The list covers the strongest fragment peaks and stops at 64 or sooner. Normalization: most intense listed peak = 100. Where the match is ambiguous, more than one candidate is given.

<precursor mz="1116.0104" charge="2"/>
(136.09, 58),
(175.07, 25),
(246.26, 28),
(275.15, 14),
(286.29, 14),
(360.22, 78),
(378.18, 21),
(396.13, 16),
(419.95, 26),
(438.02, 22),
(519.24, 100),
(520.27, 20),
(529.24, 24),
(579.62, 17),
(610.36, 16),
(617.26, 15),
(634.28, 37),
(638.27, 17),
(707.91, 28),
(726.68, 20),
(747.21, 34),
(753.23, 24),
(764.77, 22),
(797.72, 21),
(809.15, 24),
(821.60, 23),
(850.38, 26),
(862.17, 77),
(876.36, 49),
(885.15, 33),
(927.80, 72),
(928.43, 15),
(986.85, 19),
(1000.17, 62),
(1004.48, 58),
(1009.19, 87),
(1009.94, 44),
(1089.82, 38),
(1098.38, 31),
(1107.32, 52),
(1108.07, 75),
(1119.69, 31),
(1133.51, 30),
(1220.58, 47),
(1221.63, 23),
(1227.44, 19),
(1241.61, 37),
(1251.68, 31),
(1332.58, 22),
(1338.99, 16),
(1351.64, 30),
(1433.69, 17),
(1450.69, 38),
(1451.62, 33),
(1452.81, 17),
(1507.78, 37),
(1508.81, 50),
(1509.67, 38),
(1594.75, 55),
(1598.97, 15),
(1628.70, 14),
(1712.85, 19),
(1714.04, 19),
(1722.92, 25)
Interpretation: LTYMQSGTESEKELDSGEAR
Estimated confidence: secure
Modifications: none
Chemical formula: C91H147N25O38S
Explained intensity: 58%
Bonds covered: 15 of 19
Observed mass: 2230.006 Da
Order not shown by the fragments: L1-T2, T8-E9, S16-E18
Identified fragments:
(136.09, 58) (immonium Y),
(175.07, 25) (y1+),
(246.26, 28) (y2+),
(275.15, 14) (none),
(286.29, 14) (none),
(360.22, 78) (b3-H2O+),
(378.18, 21) (b3+),
(396.13, 16) (none),
(419.95, 26) (none),
(438.02, 22) (none),
(519.24, 100) (y5+),
(520.27, 20) (y5+ M+1),
(529.24, 24) (none),
(579.62, 17) (none),
(610.36, 16) (none),
(617.26, 15) (y6-NH3+),
(634.28, 37) (y6+),
(638.27, 17) (none),
(707.91, 28) (none),
(726.68, 20) (none),
(747.21, 34) (y7+),
(753.23, 24) (none),
(764.77, 22) (none),
(797.72, 21) (y15++),
(809.15, 24) (none),
(821.60, 23) (none),
(850.38, 26) (none),
(862.17, 77) (y16++),
(876.36, 49) (y8+),
(885.15, 33) (none),
(927.80, 72) (y17++),
(928.43, 15) (none),
(986.85, 19) (none),
(1000.17, 62) (none),
(1004.48, 58) (y9+),
(1009.19, 87) (y18++),
(1009.94, 44) (none),
(1089.82, 38) (none),
(1098.38, 31) (b10+),
(1107.32, 52) (parent-H2O++),
(1108.07, 75) (none),
(1119.69, 31) (none),
(1133.51, 30) (y10+),
(1220.58, 47) (y11+),
(1221.63, 23) (y11+ M+1),
(1227.44, 19) (b11+),
(1241.61, 37) (none),
(1251.68, 31) (none),
(1332.58, 22) (y12-NH3+),
(1338.99, 16) (none),
(1351.64, 30) (none),
(1433.69, 17) (y13-NH3+),
(1450.69, 38) (y13+),
(1451.62, 33) (y13+ M+1),
(1452.81, 17) (none),
(1507.78, 37) (y14+),
(1508.81, 50) (none),
(1509.67, 38) (none),
(1594.75, 55) (y15+),
(1598.97, 15) (none),
(1628.70, 14) (none),
(1712.85, 19) (b15+),
(1714.04, 19) (b15+ M+1),
(1722.92, 25) (y16+)

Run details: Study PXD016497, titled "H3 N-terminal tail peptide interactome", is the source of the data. In terms of species, the sample is from Xenopus laevis. The enzyme used for digestion was trypsin. Precursors were fragmented using HCD; instrument: Orbitrap Fusion. The fragment scans are low resolution (about ±0.5 m/z).